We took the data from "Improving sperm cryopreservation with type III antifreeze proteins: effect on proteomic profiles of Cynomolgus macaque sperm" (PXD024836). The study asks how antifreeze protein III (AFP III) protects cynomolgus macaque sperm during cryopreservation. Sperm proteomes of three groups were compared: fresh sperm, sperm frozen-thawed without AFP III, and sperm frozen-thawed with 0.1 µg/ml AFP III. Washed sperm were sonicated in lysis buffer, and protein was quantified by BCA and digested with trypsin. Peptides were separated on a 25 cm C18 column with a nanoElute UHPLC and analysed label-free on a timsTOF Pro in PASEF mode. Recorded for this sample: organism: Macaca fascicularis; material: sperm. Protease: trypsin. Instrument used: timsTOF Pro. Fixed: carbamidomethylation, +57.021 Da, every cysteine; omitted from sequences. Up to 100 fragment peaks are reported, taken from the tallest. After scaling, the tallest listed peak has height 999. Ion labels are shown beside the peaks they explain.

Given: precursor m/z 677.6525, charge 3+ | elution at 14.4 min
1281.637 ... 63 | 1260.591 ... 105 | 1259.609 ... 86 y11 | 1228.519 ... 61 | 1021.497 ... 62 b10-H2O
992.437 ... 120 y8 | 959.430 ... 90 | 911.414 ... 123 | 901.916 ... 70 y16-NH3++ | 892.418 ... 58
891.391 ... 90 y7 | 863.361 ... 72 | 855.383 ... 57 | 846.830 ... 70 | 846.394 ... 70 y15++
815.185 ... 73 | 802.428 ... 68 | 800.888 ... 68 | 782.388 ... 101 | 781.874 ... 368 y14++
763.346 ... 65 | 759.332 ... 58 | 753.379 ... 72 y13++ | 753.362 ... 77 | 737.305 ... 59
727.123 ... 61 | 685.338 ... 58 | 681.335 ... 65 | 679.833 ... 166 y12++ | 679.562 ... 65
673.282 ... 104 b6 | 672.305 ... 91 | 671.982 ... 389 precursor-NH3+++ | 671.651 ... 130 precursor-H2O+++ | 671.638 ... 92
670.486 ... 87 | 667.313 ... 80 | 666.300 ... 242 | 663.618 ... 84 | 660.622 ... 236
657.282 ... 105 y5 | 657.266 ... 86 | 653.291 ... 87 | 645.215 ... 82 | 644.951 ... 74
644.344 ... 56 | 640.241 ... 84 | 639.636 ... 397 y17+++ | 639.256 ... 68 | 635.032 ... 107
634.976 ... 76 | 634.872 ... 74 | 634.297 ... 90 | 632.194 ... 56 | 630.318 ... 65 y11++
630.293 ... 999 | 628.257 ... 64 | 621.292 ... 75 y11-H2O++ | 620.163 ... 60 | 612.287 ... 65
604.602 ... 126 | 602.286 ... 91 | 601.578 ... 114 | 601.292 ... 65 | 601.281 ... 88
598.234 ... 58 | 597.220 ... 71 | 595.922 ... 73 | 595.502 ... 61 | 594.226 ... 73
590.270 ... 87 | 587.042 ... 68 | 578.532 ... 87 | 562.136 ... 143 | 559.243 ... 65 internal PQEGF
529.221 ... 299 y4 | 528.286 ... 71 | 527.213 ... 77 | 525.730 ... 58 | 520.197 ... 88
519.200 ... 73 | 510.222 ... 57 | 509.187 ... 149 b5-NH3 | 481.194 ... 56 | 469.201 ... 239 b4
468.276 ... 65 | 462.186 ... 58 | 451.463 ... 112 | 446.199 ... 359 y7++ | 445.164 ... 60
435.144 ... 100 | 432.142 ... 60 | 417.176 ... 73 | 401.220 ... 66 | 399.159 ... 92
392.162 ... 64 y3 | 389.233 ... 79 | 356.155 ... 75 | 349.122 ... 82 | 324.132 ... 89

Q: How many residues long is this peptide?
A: It has 18 residues.

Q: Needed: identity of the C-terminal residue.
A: R, that is, arginine.

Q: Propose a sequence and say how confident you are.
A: NPQEGFVPLGTPHQHGCR (99%)